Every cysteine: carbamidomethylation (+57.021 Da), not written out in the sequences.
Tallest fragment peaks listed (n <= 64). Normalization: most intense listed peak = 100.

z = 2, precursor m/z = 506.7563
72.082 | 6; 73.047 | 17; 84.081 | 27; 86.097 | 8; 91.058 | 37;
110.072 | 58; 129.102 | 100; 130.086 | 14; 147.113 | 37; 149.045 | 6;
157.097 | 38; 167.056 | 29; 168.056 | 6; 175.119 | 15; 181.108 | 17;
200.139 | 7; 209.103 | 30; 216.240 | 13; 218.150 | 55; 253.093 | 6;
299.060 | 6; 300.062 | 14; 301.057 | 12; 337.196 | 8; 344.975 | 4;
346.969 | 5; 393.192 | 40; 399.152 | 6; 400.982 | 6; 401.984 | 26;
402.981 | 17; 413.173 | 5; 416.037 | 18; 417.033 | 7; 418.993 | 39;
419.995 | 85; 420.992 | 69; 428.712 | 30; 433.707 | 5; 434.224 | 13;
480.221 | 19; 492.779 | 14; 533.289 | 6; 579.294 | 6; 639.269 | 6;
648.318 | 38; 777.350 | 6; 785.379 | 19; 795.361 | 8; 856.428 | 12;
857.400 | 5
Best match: GVAHDVSEAK 99%
Modifications: none; Elemental formula: C42H69N13O16; Calculated mass: 1011.4985 Da; Intensity explained: 55%; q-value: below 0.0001; Protein match: Aspartokinase (ask, Q0RT24); Species: Frankia alni; Observed mass: 1011.498 Da; Order not fixed by the main ion series: G1-V2, S7-E8
Fragment assignments: 147.113 = y1, 218.150 = y2, 434.224 = y4, 533.289 = y5, 648.318 = y6, 785.379 = y7, 393.192 = y7++, 856.428 = y8, 428.712 = y8++, 157.097 = b2, 480.221 = b5, 579.294 = b6, 795.361 = b8, 433.707 = b9++, 130.086 = y1-NH3, 777.350 = b8-H2O, 129.102 = a2, 200.139 = a3, 181.108 = AH-CO internal, 209.103 = AH internal, 253.093 = HD internal, 72.082 = immonium V, 84.081 = immonium K-NH3, 110.072 = immonium H

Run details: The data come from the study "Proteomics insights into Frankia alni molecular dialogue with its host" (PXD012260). Source species: Frankia alni ACN14a. Recorded for this sample: strain: ACN14a. Protein digestion was performed with trypsin. Instrument used: Q Exactive.